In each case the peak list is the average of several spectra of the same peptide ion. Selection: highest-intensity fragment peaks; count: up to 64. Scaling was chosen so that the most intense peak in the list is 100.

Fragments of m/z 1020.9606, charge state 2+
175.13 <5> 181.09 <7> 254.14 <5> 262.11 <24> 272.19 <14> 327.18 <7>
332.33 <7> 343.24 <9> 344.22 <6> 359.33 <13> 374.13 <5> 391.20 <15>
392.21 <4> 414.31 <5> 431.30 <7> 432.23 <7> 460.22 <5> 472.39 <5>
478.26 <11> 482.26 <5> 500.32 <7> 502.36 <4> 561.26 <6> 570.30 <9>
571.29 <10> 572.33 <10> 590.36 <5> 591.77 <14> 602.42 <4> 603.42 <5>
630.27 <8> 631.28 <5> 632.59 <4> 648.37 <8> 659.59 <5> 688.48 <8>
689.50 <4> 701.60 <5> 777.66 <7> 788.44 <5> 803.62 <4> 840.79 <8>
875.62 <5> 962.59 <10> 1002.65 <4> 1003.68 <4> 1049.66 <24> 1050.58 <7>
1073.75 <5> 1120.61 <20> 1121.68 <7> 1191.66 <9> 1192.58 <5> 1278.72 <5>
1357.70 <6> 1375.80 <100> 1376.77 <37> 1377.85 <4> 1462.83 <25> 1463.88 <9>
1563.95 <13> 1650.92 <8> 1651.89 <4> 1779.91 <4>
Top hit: NM[+15.9949]ESTSPSAASSSSTQLSPR, 0.99
Theoretical neutral mass: 2039.9066 Da | Matched intensity: 69% | Bonds covered: 17 of 19 | Stretches of unproven order: N1-M2, T15-Q16
Fragment ions:
m/z 175.13: y1
m/z 262.11: b2
m/z 272.19: y2
m/z 359.33: y3
m/z 374.13: b3-NH3
m/z 391.20: b3
m/z 392.21: b3 isotope
m/z 460.22: b4-H2O
m/z 472.39: y4
m/z 478.26: b4
m/z 561.26: b5-H2O
m/z 648.37: b6-H2O
m/z 688.48: y14++
m/z 701.60: y6
m/z 788.44: y7
m/z 875.62: y8
m/z 962.59: y9
m/z 1049.66: y10
m/z 1050.58: y10 isotope
m/z 1120.61: y11
m/z 1121.68: y11 isotope
m/z 1191.66: y12
m/z 1192.58: y12 isotope
m/z 1278.72: y13
m/z 1357.70: y14-H2O
m/z 1375.80: y14
m/z 1376.77: y14 isotope
m/z 1462.83: y15
m/z 1463.88: y15 isotope
m/z 1563.95: y16
m/z 1650.92: y17
m/z 1651.89: y17 isotope
m/z 1779.91: y18

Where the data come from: Source organism: Zea mays. Fragmentation by HCD. Fragments were measured at unit resolution, so match them within 0.5 m/z.